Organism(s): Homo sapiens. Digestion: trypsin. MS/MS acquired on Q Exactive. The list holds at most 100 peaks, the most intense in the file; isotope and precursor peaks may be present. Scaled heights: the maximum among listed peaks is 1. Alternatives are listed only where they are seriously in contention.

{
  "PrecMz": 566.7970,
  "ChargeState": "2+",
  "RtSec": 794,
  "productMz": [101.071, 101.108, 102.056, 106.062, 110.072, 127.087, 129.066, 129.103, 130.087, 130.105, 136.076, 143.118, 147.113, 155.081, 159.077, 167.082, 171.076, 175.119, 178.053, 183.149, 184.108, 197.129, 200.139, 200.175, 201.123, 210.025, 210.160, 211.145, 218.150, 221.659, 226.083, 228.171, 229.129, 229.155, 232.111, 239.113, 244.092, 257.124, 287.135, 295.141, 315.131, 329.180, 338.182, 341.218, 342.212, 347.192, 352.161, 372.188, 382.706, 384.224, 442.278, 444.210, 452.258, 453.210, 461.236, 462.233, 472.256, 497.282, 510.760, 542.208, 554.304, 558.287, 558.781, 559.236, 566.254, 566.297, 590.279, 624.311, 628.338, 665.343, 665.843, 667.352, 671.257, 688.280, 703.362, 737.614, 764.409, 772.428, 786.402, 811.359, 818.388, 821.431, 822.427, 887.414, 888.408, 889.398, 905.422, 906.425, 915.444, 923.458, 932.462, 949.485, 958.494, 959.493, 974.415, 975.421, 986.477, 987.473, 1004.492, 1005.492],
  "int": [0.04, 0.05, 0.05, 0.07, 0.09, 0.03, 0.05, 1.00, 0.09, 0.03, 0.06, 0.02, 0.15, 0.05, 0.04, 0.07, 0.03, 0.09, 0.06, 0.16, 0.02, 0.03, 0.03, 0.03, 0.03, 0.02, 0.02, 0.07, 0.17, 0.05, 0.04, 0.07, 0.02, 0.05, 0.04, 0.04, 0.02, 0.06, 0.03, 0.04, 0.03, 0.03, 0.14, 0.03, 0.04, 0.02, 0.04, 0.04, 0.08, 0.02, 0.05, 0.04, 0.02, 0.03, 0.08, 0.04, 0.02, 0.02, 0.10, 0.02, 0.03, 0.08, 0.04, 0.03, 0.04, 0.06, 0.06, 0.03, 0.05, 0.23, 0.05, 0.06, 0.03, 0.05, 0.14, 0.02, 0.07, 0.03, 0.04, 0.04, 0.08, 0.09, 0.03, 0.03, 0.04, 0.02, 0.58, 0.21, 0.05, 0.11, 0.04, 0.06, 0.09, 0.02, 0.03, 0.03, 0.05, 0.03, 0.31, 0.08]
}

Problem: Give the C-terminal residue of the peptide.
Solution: Lysine, K.

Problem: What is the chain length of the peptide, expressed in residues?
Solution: 10 residues.

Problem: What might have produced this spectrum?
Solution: KVSDLENEAK (almost certain, 99%)

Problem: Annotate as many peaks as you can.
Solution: 101.108: a1; 102.056: imm(E); 129.103: y1-H2O; 130.087: y1-NH3; 130.105: y1-H2O iso1; 147.113: y1; 200.139: y2-H2O; 200.175: a2; 201.123: y2-NH3; 210.160: b2-H2O; 211.145: b2-NH3; 218.150: y2; 228.171: b2; 315.131: internal NEA; 329.180: y3-H2O; 347.192: y3; 444.210: y4-NH3; 453.210: y8²⁺; 461.236: y4; 558.287: precursor-NH3²⁺; 590.279: y5; 703.362: y6; 786.402: b7; 818.388: y7; 887.414: y8-H2O; 905.422: y8; 906.425: y8 iso1; 915.444: b8; 986.477: b9; 987.473: b9 iso1; 1004.492: y9; 1005.492: y9 iso1

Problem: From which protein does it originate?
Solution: Laminin subunit gamma-1 (LAMC1, P11047), residues 1557 to 1566.